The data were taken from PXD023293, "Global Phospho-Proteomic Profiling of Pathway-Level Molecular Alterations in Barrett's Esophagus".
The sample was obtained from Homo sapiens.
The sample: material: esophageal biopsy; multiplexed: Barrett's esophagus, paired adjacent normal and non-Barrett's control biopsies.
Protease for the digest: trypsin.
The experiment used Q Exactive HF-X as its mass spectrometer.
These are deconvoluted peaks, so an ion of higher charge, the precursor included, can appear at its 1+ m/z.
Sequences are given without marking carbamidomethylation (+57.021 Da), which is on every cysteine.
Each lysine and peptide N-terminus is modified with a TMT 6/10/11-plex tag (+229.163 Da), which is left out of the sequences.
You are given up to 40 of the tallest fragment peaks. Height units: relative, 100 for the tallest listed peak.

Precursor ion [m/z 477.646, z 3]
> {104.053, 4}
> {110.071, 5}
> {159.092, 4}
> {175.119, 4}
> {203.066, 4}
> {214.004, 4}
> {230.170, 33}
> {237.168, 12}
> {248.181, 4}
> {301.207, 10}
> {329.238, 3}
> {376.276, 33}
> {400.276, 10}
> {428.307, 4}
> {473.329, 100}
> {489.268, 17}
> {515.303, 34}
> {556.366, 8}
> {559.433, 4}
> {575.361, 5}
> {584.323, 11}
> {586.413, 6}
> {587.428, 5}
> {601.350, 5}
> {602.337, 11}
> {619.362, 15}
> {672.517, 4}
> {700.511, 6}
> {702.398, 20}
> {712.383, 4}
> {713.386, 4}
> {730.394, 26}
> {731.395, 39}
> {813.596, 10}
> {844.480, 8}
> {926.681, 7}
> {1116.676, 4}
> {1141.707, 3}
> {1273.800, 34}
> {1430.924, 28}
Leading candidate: KILIWSGR
P(correct): 90%
Chemical formula: C62[13C]8H117N15[15N]2O14 | Backbone bonds with an ion: 5 of 7 | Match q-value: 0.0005 | From protein: Protein FAM162A (FAM162A, Q96A26) | Position in protein: 69-76 | Species: Homo sapiens
Interpreted peaks: y1 = 175.119 | b1 = 587.428 | b2 = 700.511 | b3 = 813.596 | b4 = 926.681 | a1 = 559.433 | a2 = 672.517 | parent = 1430.924 | W immonium = 159.092 | intact tag = 230.170